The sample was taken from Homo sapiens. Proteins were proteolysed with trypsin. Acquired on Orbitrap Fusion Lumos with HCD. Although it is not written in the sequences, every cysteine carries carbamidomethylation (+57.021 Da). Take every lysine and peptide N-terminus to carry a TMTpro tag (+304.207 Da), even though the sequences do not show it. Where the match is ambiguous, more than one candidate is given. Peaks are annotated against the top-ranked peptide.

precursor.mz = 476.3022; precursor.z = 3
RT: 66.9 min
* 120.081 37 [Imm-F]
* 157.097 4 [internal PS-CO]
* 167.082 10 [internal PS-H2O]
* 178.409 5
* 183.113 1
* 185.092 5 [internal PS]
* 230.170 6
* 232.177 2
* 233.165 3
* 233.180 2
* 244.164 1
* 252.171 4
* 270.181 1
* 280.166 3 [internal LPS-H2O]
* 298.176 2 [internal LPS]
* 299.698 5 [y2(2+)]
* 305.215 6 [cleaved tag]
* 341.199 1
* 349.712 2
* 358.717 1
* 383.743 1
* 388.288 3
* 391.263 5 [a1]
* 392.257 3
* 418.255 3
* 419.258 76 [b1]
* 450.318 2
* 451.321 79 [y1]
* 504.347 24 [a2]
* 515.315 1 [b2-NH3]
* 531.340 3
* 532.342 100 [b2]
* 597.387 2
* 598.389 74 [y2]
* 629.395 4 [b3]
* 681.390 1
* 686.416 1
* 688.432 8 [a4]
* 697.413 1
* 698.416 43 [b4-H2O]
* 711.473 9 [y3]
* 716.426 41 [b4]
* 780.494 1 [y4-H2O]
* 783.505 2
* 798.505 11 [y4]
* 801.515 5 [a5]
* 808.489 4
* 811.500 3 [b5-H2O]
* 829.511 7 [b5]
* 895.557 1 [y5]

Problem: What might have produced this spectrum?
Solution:
1. NLPSLFK - 99%

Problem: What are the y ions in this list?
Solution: y1, y2, y3, y4 and y5.